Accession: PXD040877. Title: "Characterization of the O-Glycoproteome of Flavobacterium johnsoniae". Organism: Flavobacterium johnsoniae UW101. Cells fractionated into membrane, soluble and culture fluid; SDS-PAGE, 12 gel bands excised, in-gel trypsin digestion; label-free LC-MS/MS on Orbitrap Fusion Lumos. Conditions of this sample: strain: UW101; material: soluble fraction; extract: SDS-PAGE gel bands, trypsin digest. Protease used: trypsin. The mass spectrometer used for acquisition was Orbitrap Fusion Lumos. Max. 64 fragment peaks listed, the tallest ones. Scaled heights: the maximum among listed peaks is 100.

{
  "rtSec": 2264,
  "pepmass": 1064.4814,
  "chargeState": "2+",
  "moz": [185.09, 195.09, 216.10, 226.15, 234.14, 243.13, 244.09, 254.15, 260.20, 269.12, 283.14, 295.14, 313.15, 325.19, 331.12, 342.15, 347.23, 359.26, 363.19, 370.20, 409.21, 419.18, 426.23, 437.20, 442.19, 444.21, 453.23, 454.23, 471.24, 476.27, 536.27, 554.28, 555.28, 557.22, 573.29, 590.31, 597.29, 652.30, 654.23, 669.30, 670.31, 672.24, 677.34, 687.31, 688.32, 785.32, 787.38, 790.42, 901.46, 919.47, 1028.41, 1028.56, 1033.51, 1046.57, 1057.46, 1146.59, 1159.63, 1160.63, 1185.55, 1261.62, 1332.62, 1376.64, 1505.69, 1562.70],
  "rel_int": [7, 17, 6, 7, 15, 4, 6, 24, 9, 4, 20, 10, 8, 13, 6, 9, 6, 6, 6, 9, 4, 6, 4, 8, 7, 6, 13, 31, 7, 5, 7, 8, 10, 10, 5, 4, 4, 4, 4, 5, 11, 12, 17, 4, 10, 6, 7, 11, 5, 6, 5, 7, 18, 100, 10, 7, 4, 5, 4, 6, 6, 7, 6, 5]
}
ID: YFPSQEDDINELSNEISK
Certainty: 99%
Also possible: none close
Calculated mass: 2126.9644 Da
Explained intensity: 31%
Neutral mass: 2126.948 Da
Order not shown by the fragments: Y1-Q5, S17-K18
Assigned peaks: y2 = 234.14; a2 = 283.14; internal PSQ-H2O = 295.14; internal PSQ = 313.15; internal SNE = 331.12; y3 = 347.23; internal PSQE = 442.19; internal NELS = 444.21; y4 = 476.27; internal PSQED = 557.22; y5-NH3 = 573.29; y5 = 590.31; internal PSQEDD = 672.24; y6 = 677.34; y7 = 790.42; y8-H2O = 901.46; y8 = 919.47; y9 = 1033.51; y10 = 1146.59; y11 = 1261.62; y12 = 1376.64; y13 = 1505.69